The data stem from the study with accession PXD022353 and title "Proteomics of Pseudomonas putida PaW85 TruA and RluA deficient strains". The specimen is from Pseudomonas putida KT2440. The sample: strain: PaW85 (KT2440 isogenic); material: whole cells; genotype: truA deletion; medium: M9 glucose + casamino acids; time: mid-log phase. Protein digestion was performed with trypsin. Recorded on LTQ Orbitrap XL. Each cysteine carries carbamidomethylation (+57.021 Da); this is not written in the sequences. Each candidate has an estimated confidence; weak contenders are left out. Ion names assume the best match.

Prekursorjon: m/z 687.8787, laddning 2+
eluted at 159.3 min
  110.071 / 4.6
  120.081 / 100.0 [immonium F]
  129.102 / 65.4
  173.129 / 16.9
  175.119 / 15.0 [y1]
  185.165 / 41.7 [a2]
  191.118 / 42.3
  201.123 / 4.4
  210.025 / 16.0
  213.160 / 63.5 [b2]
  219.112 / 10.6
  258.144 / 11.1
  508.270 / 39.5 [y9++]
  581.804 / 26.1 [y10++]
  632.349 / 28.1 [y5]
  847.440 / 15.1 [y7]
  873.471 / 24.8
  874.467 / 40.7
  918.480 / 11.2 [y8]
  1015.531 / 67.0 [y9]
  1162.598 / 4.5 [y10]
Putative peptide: IVFPANTPVNFR
Match confidence: 95%
Close rivals: nothing close
Modified residues: none
Formula: C65H99N17O16
Monoisotopic mass: 1373.7456 Da
Error: -2.0 ppm
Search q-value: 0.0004
Precursor neutral mass: 1373.743 Da
Residues the ladder does not order: I1-V2, N6-T7, P8-F11